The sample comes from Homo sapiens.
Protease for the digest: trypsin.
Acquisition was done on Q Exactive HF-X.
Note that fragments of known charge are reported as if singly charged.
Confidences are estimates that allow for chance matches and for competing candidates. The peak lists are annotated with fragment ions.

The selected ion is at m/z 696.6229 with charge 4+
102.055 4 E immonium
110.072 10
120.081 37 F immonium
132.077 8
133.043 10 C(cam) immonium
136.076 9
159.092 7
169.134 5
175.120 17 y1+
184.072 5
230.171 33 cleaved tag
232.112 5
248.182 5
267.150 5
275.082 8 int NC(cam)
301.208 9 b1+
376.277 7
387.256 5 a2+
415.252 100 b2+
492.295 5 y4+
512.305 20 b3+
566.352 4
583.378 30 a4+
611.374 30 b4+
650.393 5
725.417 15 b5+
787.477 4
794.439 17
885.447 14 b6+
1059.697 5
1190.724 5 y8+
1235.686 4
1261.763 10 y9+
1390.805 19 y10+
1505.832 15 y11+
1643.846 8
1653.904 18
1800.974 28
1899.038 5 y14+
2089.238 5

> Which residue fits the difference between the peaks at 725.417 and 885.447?
The two peaks differ by 160.030; this matches cysteine (C) with carbamidomethylation, residue mass 160.031.

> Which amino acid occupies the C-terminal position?
Arginine, R.

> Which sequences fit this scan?
(tmt)-ANPVNC(cam)VFFDEANK(tmt)QVFAVR
Estimated probability: 99%

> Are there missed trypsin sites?
The count is 1, after K14.

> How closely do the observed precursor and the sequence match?
Error in ppm: -0.2 (calculated m/z 696.6230).

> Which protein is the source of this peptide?
Regulator of MON1-CCZ1 complex (RMC1, Q96DM3), residues 20 to 39.

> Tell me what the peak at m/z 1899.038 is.
The identity of the m/z 1899.038 peak is y14+: the last 14 residues (VFFDEANKQVFAVR), charge 1+.